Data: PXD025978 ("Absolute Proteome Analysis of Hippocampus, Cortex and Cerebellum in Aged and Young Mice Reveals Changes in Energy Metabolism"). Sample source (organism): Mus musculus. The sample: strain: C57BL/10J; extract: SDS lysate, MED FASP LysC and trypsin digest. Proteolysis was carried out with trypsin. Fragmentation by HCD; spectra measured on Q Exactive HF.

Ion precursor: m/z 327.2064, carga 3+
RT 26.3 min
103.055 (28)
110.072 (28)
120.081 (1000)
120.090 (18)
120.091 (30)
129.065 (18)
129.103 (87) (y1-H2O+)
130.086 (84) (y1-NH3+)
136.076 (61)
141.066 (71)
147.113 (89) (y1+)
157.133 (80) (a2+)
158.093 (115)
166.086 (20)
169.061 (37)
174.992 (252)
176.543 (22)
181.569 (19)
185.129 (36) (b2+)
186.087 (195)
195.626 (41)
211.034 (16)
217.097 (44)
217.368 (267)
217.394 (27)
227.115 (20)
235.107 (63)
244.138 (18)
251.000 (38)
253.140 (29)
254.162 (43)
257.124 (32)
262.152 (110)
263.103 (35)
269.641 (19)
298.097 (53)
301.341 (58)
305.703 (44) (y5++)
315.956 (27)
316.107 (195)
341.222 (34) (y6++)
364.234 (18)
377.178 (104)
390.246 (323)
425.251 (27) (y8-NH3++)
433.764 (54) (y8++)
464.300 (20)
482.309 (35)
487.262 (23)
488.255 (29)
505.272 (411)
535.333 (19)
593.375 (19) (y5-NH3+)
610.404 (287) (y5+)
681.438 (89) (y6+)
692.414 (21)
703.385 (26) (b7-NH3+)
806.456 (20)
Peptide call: LANAPRPLK - secure, 99%
Molecular formula: C44H78N14O11
Calculated monoisotopic mass: 978.5974 Da
Matched intensity: 19%
Bond coverage: 5 of 8
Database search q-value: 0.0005
Protein match: Apoptosis-stimulating of p53 protein 1 (Ppp1r13b, Q62415)
Observed mass: 978.597 Da
Stretches of unproven order: P5-L8